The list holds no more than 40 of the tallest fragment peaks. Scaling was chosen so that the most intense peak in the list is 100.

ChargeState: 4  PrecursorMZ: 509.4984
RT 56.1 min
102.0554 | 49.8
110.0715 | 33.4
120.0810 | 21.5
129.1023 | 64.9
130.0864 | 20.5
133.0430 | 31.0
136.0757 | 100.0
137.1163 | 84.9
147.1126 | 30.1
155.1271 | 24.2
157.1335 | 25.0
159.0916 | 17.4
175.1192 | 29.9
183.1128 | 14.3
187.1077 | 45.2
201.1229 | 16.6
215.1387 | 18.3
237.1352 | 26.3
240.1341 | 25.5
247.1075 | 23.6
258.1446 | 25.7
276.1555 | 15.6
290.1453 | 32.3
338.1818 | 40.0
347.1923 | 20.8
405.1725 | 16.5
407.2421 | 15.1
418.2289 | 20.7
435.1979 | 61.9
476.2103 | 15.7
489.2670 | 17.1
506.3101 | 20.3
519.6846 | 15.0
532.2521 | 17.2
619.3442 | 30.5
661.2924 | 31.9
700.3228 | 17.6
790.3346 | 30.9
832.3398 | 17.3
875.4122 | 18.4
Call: YRDPEEIEKEEQAAAEK - 0.99
Chemical formula: C86H135N23O34; Intensity explained: 44%; Bonds covered: 10 of 16; Order not fixed by the main ion series: Y1-D3, I7-K9, E10-Q12
Labelled peaks: 102.0554 [immonium E], 129.1023 [y1-H2O], 130.0864 [y1-NH3], 136.0757 [immonium Y], 147.1126 [y1], 258.1446 [y2-H2O], 276.1555 [y2], 347.1923 [y3], 418.2289 [y4], 435.1979 [b3], 489.2670 [y5], 532.2521 [b4], 661.2924 [b5], 790.3346 [b6], 875.4122 [y8]

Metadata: The sample is from Homo sapiens. Conditions of this sample: material: breast tumour tissue (FFPE) spiked with super-SILAC mix. Fragmentation mode: HCD.